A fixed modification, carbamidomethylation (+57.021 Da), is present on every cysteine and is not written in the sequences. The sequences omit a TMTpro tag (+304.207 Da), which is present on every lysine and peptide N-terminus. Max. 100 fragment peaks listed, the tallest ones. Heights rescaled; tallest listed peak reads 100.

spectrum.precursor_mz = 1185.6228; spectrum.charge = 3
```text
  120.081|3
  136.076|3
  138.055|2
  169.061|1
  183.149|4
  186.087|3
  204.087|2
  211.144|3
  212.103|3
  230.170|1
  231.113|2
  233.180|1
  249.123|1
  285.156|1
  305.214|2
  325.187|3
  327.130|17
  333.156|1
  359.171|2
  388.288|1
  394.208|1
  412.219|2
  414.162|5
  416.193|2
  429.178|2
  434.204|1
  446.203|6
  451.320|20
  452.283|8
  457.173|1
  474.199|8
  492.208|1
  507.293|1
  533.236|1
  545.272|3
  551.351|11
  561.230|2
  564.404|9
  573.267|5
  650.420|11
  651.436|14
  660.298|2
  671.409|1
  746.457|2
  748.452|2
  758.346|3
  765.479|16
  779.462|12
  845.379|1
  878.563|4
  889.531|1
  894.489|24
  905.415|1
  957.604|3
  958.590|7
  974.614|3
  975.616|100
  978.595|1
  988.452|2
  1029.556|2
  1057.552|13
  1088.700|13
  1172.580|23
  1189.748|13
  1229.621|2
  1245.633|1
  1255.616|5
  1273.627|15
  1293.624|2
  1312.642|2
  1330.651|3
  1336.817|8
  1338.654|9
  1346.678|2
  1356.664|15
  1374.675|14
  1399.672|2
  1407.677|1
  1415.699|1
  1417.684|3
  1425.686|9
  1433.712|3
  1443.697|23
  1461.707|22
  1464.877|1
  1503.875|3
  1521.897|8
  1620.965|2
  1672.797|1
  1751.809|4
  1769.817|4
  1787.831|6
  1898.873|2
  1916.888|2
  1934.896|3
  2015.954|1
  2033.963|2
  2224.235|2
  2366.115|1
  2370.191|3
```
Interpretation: FVVEDYDTTSPNDFVGQFTLPLNSLK
ID confidence: very strong
Modifications: only the fixed ones
Theoretical neutral mass: 3553.8478 Da
Error: -0.3 ppm
Protein match: Phosphoinositide phospholipase C (Plcd3, A0ABK0LMR7)
Location: 730-755
Protein's organism: Rattus norvegicus
Neutral mass: 3553.847 Da
Interpreted peaks: 451.32: y(1) | 564.40: y(2) | 651.44: y(3) | 765.48: y(4) | 878.56: y(5) | 975.62: y(6) | 1088.70: y(7) | 1189.75: y(8) | 1336.82: y(9) | 1464.88: y(10) | 1521.90: y(11) | 1620.97: y(12) | 452.28: b(1) | 551.35: b(2) | 650.42: b(3) | 779.46: b(4) | 894.49: b(5) | 1057.55: b(6) | 1172.58: b(7) | 1273.63: b(8) | 1374.68: b(9) | 1461.71: b(10) | 1672.80: b(12) | 1787.83: b(13) | 1934.90: b(14) | 2033.96: b(15) | 2366.12: b(18) | 748.45: y(4)-NH3 | 957.60: y(6)-H2O | 958.59: y(6)-NH3 | 1503.88: y(11)-H2O | 1255.62: b(8)-H2O | 1356.66: b(9)-H2O | 1443.70: b(10)-H2O | 1769.82: b(13)-H2O | 1916.89: b(14)-H2O | 2015.95: b(15)-H2O | 1029.56: a(6) | 1245.63: a(8) | 1346.68: a(9) | 1433.71: a(10) | 183.15: internal-LP-CO | 186.09: internal-GQ | 211.14: internal-LP | 212.10: internal-PN | 231.11: internal-FT-H2O | 249.12: internal-FT | 285.16: internal-VGQ | 325.19: internal-PLN | 327.13: internal-PND | 333.16: internal-GQF | 412.22: internal-PLNS | 414.16: internal-SPND | 434.20: internal-GQFT | 474.20: internal-PNDF | 573.27: internal-PNDFV | 120.08: immonium F | 136.08: immonium Y | 305.21: cleaved tag

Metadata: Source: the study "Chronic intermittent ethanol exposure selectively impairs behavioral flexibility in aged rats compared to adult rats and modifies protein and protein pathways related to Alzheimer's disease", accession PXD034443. Organism: Rattus norvegicus. Protease: trypsin. The data come from Q Exactive HF.